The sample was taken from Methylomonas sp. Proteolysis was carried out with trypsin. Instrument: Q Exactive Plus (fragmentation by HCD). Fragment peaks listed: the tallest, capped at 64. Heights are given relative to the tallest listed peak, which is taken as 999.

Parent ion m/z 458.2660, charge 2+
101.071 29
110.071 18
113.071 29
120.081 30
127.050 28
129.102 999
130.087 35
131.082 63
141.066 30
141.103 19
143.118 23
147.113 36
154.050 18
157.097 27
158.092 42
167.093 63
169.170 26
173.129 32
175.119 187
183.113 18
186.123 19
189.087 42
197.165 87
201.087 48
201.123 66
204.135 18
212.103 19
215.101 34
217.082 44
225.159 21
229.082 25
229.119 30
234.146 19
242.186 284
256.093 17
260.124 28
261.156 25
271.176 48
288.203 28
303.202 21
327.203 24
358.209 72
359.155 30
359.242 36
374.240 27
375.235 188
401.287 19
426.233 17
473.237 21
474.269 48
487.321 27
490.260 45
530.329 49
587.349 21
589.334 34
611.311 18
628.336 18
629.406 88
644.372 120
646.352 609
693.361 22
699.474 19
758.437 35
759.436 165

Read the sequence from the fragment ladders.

From precursor m/z 458.2660 and charge 2+, the neutral mass comes to 914.517 Da.

Starting from water plus a proton (19.018), the y series reads from the C-terminus:
y1 175.119: +156.101 = R
y2 288.203: +113.084 = L/I
y3 375.235: +87.032 = S
y4 490.260: +115.025 = D
y5 589.334: +99.074 = V
y6 646.352: +57.018 = G
y7 759.436: +113.084 = L/I
Between the last y ion and the whole peptide (MH+): 156.09 = V with the terminal +57.02

Series: b; read from: N-terminus; start: a proton (1.007):
b1 157.097: +156.090 = V with the terminal +57.02
b3 327.203: +170.106 = a gap, perhaps A + V, or G + L/I
b? 628.336: +301.133 = a gap (residues unknown)
Delta mass, final b ion to full peptide (MH+ minus water): 269.18 = a gap, perhaps L/I + R

The match is [Carbamidomethyl]-VIGVDSIR (calculated mass 914.519 Da). These steps cannot tell L from I.

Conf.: good, 90%
Labelled peaks: 129.102 a_1, 157.097 b_1, 158.092 y_1-NH3, 173.129 int. SI-CO, 175.119 y_1, 183.113 int. SI-H2O, 201.123 int. SI, 215.101 int. VD, 242.186 a_2, 271.176 y_2-NH3, 288.203 y_2, 327.203 b_3, 358.209 y_3-NH3, 359.155 int. GVDS, 375.235 y_3, 473.237 y_4-NH3, 490.260 y_4, 589.334 y_5, 628.336 b_6, 646.352 y_6, 759.436 y_7